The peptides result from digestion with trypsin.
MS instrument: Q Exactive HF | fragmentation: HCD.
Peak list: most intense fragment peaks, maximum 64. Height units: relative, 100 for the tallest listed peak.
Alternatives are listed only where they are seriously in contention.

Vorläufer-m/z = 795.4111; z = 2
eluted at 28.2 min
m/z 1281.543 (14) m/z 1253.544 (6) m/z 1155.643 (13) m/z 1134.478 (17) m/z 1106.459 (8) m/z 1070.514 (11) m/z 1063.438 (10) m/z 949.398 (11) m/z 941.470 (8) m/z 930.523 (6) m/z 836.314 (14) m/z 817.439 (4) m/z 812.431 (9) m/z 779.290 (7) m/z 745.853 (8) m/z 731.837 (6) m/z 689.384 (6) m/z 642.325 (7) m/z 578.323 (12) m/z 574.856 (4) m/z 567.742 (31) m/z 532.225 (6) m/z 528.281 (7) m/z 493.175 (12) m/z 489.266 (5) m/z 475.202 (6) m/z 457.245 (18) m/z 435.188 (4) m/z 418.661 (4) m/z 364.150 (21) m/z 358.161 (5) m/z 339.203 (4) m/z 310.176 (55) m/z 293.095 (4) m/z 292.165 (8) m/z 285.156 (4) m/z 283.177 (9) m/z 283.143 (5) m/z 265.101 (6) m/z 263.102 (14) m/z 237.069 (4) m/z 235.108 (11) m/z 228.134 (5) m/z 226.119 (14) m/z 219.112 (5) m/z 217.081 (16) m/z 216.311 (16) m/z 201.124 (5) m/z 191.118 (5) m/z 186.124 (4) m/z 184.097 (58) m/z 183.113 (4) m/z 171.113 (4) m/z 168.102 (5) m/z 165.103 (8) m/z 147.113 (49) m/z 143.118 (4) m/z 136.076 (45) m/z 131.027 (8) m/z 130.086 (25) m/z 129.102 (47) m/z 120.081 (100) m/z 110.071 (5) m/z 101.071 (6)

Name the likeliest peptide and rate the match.
TDFAPQLQSLNK[Succinyl]K, probability 99%

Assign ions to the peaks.
147.113: y1
489.266: y3
689.384: y5
817.439: y6
930.523: y7
1155.643: y9
578.323: y9²⁺
217.081: b2
364.150: b3
435.188: b4
129.102: y1-H2O
130.086: y1-NH3
339.203: int. PQL
101.071: imm. Q
120.081: imm. F

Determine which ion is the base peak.
m/z: 120.081 | Ion: imm. F | Description: the immonium ion of phenylalanine

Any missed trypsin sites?
None present.